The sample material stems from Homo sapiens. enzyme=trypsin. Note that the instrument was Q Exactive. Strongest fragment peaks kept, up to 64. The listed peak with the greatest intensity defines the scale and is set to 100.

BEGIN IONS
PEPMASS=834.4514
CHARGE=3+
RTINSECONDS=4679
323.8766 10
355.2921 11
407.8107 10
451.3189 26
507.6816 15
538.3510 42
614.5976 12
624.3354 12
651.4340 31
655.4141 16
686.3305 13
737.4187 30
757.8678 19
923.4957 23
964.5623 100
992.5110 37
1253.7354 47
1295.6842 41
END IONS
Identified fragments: y1+ 451.3189 | y2+ 538.3510 | y3+ 651.4340 | y6+ 964.5623 | b3+ 624.3354 | b4+ 737.4187 | b5+ 923.4957 | b8+ 1295.6842 | b6-H2O+ 992.5110
Sequence: [TMTpro]-TMSLWSWVNQPSELSK[TMTpro], 0.99
Modified residues: a TMTpro tag on the N-terminus and a TMTpro tag on K16
Calculated mass: 2500.3281 Da
Precursor mass error: +1.7 ppm
Intensity explained: 69%
Backbone bonds with an ion: 8 of 15
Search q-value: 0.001
Protein match: Myotubularin-related protein 9 (MTMR9, Q96QG7)
Position in protein: 454-469
Measured neutral mass: 2500.332 Da
Order taken from the database: T1-S3, S6-V8, N9-Q10, P11-E13